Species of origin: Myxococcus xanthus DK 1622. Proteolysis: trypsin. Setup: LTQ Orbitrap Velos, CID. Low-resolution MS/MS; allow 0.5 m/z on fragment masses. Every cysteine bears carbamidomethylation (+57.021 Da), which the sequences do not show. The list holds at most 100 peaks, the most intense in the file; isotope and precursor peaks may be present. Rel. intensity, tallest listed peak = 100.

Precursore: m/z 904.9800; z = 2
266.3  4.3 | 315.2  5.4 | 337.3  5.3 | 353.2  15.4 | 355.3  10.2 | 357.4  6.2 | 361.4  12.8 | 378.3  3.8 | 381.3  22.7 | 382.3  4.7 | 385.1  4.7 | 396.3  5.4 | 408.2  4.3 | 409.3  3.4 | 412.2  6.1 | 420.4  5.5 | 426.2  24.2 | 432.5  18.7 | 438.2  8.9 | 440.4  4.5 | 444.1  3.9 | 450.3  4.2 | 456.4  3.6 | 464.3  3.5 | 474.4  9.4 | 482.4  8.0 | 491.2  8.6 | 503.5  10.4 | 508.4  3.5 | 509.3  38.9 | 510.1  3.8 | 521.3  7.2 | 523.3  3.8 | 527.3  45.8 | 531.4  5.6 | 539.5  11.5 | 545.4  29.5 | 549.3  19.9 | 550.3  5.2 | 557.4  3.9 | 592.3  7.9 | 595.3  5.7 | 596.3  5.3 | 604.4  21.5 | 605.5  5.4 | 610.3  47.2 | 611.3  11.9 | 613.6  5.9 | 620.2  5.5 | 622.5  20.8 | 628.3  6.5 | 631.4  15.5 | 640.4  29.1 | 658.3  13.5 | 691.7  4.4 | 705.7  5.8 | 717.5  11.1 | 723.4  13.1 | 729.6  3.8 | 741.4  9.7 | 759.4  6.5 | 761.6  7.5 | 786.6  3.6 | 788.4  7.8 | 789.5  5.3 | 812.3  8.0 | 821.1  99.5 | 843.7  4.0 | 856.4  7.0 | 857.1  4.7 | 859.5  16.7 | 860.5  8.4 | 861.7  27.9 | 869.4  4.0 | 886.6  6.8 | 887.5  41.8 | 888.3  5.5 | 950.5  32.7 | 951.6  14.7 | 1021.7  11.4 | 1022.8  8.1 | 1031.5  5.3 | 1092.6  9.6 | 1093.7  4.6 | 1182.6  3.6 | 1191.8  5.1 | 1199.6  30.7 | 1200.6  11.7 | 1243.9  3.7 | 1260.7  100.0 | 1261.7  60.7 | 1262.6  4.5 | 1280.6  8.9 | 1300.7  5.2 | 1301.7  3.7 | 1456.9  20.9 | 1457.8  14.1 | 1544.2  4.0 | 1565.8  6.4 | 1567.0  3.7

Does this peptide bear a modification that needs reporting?
Modifications to report: none.

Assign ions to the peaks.
315.2,y3
412.2,y4
509.3,y5
610.3,y6
950.5,y9
1021.7,y10
1092.6,y11
1260.7,y13
1456.9,y15
821.1,y17++
856.4,y18++
266.3,b3
353.2,b4
450.3,b5
549.3,b6
717.5,b8
788.4,b9
859.5,b10
1199.6,b13
1300.7,b14
1565.8,b17
592.3,y6-H2O
531.4,b6-H2O
628.3,b7-H2O
1182.6,b13-NH3
521.3,a6
550.3,b6 13C
611.3,y6 13C
860.5,b10 13C
951.6,y9 13C
1022.8,y10 13C
1093.7,y11 13C
1200.6,b13 13C
1261.7,y13 13C
1301.7,b14 13C
1457.8,y15 13C

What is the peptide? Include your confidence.
PAPSPVPAAAPQDTPPAPK
Chance of being right: 99%

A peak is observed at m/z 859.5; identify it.
For m/z 859.5, the assignment is b10: the first 10 residues (PAPSPVPAAA), charge 1+.

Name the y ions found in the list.
y3, y4, y5, y6, y9, y10, y11, y13, y15, y17 and y18.